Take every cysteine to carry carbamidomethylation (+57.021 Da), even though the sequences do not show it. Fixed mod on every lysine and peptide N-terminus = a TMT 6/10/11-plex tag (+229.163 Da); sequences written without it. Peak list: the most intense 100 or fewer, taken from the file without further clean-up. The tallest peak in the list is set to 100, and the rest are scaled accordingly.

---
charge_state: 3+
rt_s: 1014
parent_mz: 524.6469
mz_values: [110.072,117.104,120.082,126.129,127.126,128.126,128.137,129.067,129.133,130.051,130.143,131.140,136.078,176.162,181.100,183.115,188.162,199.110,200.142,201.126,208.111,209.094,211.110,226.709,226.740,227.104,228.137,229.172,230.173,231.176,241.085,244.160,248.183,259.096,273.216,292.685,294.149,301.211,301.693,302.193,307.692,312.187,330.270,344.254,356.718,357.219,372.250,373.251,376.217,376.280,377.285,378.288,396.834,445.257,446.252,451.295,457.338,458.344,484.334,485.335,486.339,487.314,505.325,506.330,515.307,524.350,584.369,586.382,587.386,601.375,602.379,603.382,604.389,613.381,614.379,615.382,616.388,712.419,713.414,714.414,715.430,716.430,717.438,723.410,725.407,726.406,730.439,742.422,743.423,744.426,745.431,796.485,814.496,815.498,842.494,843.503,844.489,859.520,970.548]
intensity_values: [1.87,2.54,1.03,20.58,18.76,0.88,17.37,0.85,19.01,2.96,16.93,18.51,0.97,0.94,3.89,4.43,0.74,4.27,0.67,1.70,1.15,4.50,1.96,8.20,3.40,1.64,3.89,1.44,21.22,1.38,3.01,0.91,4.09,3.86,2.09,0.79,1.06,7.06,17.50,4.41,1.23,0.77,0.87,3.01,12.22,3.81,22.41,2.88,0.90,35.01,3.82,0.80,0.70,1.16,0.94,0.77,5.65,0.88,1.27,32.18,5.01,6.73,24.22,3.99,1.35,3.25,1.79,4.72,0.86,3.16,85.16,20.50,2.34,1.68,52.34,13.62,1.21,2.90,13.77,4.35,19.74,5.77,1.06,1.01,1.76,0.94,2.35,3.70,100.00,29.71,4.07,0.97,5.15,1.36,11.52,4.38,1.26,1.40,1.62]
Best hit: AAIEEVQPEK 99%
PTMs: only the fixed ones; Molecular formula: C64[13C]8H120N14[15N]2O22; Calculated monoisotopic mass: 1570.8972 Da; Precursor mass error: +13.8 ppm; Bonds covered: 9 of 9
Peaks accounted for: 126.129 is reporter | 127.126 is reporter | 128.126 is reporter | 128.137 is reporter | 129.133 is reporter | 130.143 is reporter | 131.140 is reporter | 199.110 is int PE-CO | 200.142 is int VQ-CO | 209.094 is int PE-H2O | 227.104 is int PE | 228.137 is int VQ | 230.173 is intact tag | 231.176 is intact tag 13C | 241.085 is int EE-H2O | 244.160 is y2-H2O^2 | 259.096 is int EE | 273.216 is a1 | 292.685 is y3-H2O^2 | 301.211 is b1 | 301.693 is y3^2 | 302.193 is y3^2 13C | 344.254 is a2 | 356.718 is y4-H2O^2 | 357.219 is y4-H2O^2 13C | 372.250 is b2 | 373.251 is b2 13C | 376.280 is y1 | 377.285 is y1 13C | 378.288 is y1 13C2 | 457.338 is a3 | 458.344 is a3 13C | 485.335 is b3 | 486.339 is b3 13C | 487.314 is y2-H2O | 505.325 is y2 | 506.330 is y2 13C | 584.369 is y3-H2O | 586.382 is a4 | 587.386 is a4 13C | 602.379 is y3 | 603.382 is y3 13C | 604.389 is y3 13C2 | 614.379 is b4 | 615.382 is b4 13C | 616.388 is b4 13C2 | 712.419 is y4-H2O | 713.414 is y4-NH3 | 714.414 is y4-NH3 13C | 715.430 is a5 | 716.430 is a5 13C | 717.438 is a5 13C2 | 725.407 is b5-H2O | 726.406 is b5-H2O 13C | 730.439 is y4 | 743.423 is b5 | 744.426 is b5 13C | 745.431 is b5 13C2 | 814.496 is a6 | 815.498 is a6 13C | 842.494 is b6 | 843.503 is b6 13C | 970.548 is b7

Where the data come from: The sample under study is from Arabidopsis thaliana. The study compares the proteome response to endoplasmic reticulum stress, induced by tunicamycin, in seedlings of two Arabidopsis ecotypes (Col and Ler) differing in stress sensitivity, with a bzip28 bzip60 double mutant in the Col background as a further control. Untreated and treated seedlings were analysed in three biological replicates using TMT isobaric labelling, so each run holds a mix of conditions. Experimental condition: material: whole seedlings. The digestion used trypsin. Tandem mass spectra were obtained on Q Exactive by means of HCD fragmentation.